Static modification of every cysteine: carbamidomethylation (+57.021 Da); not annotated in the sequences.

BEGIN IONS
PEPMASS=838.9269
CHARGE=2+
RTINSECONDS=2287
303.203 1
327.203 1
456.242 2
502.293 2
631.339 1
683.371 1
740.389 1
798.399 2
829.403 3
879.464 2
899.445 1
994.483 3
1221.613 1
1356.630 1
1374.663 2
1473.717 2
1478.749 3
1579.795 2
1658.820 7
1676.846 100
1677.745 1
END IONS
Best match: PTKENLDTFEQAVGK
Reliability: 99%
Alternative assignments: none found
Formula: C73H117N19O26; Mass error: -1.5 ppm; Matched intensity: 91%; Protein: Lrp-family transcriptional regulator (CCNA_03281, A0A0H3CCW8); Position in protein: 78-92; Organism: Caulobacter vibrioides; Observed mass: 1675.839 Da; Cleavage: one end was not made by the enzyme
Peak labels: 1676.846 parent; 994.483 y9; 1478.749 y13; 456.242 b4; 798.399 b7; 1374.663 b12; 1579.795 y14; 1473.717 b13; 879.464 y8; 502.293 y5; 303.203 y3; 683.371 b6; 1221.613 y11; 899.445 b8; 327.203 b3; 1356.630 b12-H2O; 631.339 y6

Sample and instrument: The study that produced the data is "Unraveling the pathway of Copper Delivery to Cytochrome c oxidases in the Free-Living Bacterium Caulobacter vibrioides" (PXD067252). The sample was obtained from Caulobacter vibrioides NA1000. The enzyme used for digestion was trypsin. Tandem mass spectra were obtained on timsTOF Pro.